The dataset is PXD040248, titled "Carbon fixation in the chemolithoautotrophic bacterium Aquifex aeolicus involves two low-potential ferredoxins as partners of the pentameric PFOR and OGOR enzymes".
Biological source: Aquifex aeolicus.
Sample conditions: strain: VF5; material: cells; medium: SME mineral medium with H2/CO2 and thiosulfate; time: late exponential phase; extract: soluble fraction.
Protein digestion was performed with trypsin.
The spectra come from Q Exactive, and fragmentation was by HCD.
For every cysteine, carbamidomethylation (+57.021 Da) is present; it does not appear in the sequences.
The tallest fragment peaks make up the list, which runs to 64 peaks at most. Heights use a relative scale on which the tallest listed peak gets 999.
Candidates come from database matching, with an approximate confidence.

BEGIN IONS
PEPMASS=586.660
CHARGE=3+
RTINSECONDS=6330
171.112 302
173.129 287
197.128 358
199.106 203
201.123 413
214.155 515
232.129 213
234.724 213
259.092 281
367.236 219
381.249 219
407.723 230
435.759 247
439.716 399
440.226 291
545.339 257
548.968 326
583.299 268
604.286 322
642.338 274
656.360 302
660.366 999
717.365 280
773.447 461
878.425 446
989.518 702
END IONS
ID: LGKEEVLSELDELRK
Match confidence: 0.90
Modifications: none | Theoretical neutral mass: 1756.9571 Da | Intensity explained: 33% | Protein: Acetyl-coenzyme A carboxylase carboxyl transferase subunit alpha (accA, O67260) | Position in protein: 31-45 | Species: Aquifex aeolicus
Fragment annotation: b2 171.112; y4 545.339; b6 656.360; y5 660.366; y6 773.447; y8 989.518